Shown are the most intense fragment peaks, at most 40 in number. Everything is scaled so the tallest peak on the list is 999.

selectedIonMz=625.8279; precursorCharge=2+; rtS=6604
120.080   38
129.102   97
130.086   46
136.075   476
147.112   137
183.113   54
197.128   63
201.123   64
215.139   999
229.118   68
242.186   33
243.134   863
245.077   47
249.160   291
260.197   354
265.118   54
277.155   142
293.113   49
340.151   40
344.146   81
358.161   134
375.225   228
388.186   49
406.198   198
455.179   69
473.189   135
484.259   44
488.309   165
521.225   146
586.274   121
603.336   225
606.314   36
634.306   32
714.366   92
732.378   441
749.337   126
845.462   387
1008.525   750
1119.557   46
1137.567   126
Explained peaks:
147.112,y1
260.197,y2
375.225,y3
488.309,y4
603.336,y5
732.378,y6
845.462,y7
1008.525,y8
1137.567,y9
243.134,b2
406.198,b3
129.102,y1-H2O
130.086,y1-NH3
242.186,y2-H2O
714.366,y6-H2O
1119.557,y9-H2O
388.186,b3-H2O
215.139,a2
201.123,int(DI-CO)
229.118,int(DI)
245.077,int(ED)
249.160,int(YL-CO)
265.118,int(EY-CO)
277.155,int(YL)
293.113,int(EY)
340.151,int(LED-H2O)
344.146,int(DID)
358.161,int(LED)
473.189,int(EDID)
521.225,int(YLED)
136.075,Y immonium
Proposed sequence: LEYLEDIDLK, probability 99%
Chemical formula: C57H91N11O20; Monoisotopic mass: 1249.6442 Da; Precursor error: -2.3 ppm; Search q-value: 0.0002; From protein: Peroxiredoxin-like 2A (PRXL2A, Q9BRX8); Observed mass: 1249.641 Da; Stretches of unproven order: none

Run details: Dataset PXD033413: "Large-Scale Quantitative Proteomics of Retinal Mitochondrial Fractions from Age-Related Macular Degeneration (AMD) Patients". Sampled organism(s): Homo sapiens. Conditions of this sample: material: retinal pigment epithelium, organelle-enriched fraction; clinical group: early AMD (Minnesota Grading System stage 2). The proteins were cleaved with trypsin. The experiment used Orbitrap Fusion Lumos as its mass spectrometer.